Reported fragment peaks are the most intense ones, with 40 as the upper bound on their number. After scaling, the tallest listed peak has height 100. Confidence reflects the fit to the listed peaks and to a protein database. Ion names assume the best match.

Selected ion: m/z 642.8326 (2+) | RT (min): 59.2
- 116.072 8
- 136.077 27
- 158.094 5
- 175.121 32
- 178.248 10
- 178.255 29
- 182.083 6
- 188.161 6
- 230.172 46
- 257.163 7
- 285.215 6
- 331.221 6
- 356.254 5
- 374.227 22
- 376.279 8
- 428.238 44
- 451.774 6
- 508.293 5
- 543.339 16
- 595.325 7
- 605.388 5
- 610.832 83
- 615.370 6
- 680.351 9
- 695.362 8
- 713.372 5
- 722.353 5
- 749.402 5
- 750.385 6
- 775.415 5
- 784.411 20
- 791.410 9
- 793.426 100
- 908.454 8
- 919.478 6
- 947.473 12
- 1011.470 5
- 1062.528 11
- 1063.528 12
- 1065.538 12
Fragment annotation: y1 +R = 175.121; y4 +AYV = 508.293; y5 +S = 595.325; y7 +PT = 793.426; y8 +D = 908.454; b7 = 1011.470; y1-NH3 = 158.094; y2-NH3 = 257.163; y7-H2O = 775.415; b2-CH4SO = 428.238; b5-CH4SO = 713.372; b6-CH4SO = 784.411; b7-CH4SO = 947.473; parent-CH4SO^2 = 610.832; imm(Y) = 136.077; tag ion = 230.172
Sequence: [TMT6plex]-M[Oxidation]DPTSAYVR
Est. probability: 0.99
Mass error: +9.6 ppm
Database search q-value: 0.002
Species: Desulfitobacterium hafniense
Cleavage: one end was not made by the enzyme

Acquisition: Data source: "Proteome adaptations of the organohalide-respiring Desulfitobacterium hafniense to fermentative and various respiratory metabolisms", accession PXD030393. The sample under study is from Desulfitobacterium hafniense DCB-2. Sample details: strain: DCB-2; material: cells; extract: OFF-Gel peptide fraction; fraction: 06. The proteins underwent trypsin digestion. The fragmentation method was HCD, and the measurements were made on Orbitrap Fusion Lumos.